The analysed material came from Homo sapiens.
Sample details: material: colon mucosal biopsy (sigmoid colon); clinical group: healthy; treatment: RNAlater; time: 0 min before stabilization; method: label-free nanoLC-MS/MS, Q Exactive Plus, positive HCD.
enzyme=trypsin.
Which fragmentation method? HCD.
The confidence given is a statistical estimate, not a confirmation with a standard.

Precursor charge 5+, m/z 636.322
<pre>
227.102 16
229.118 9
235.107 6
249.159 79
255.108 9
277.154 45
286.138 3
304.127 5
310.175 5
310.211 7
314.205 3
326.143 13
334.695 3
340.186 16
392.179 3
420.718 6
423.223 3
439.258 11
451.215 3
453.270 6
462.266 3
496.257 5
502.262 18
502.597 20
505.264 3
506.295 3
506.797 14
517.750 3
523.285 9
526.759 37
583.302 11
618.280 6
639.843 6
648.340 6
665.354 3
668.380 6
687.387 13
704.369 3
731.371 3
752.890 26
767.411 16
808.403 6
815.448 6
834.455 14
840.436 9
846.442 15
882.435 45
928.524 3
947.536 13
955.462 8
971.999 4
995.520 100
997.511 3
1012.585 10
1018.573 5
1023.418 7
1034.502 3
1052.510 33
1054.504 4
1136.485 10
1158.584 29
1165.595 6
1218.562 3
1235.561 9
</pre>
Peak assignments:
ion	m/z
y9²⁺	526.759
y9	1052.510
y13²⁺	752.890
y13³⁺ isotope	502.597
y13³⁺	502.262
int. PEI	340.186
y10²⁺	583.302
b10	1136.485
y7	840.436
b11	1235.561
y8	955.462
b9	1023.418
int. IVP	310.211
y10	1165.595
y5	668.380
y17³⁺	648.340
y14-H2O²⁺	808.403
y11²⁺	639.843
y7²⁺	420.718
b2	235.107
int. PEIL	453.270
b3-H2O	304.127
y17²⁺	971.999
y9-H2O	1034.502
y12²⁺	704.369
y9-H2O²⁺	517.750
int. PIVEPE	665.354
int. N[+0.9840]GI	286.138
y5²⁺	334.695
b11-NH3	1218.562
Hits: {"YASIC[+57.0215]QQN[+0.9840]GIVPIVEPEILPDGDHDLKR": "65%", "YASIC[+57.0215]Q[+0.9840]QNGIVPIVEPEILPDGDHDLKR": "10%", "YASIC[+57.0215]QQ[+0.9840]NGIVPIVEPEILPDGDHDLKR": "10%"}
Precursor neutral mass: 3176.574 Da